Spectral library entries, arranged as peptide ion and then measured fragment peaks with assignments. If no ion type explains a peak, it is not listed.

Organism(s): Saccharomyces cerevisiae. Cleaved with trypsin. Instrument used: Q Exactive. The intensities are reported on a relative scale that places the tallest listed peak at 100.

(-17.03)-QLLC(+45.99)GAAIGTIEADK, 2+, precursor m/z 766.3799
101.071 5 Q immonium
102.055 8 E immonium
129.102 21 y1-H2O
147.112 11 y1
207.026 6 internal-C(+45.99)G
243.134 6 internal-IE
262.141 10 y2
278.062 12 internal-C(+45.99)GA
310.213 8 a3
333.180 16 y3
338.208 36 b3
349.099 10 internal-C(+45.99)GAA
444.208 7 y4-H2O
462.225 20 y4
487.203 20 b4
516.231 8 a5
544.227 73 b5
575.304 11 y5
587.269 7 a6
615.263 54 b6
676.349 14 y6
686.297 13 b7
715.361 11 y7-H2O
733.374 100 y7
846.456 52 y8
917.497 55 y9
988.527 17 y10
1045.555 33 y11
1194.551 22 y12
Probability correct: 99%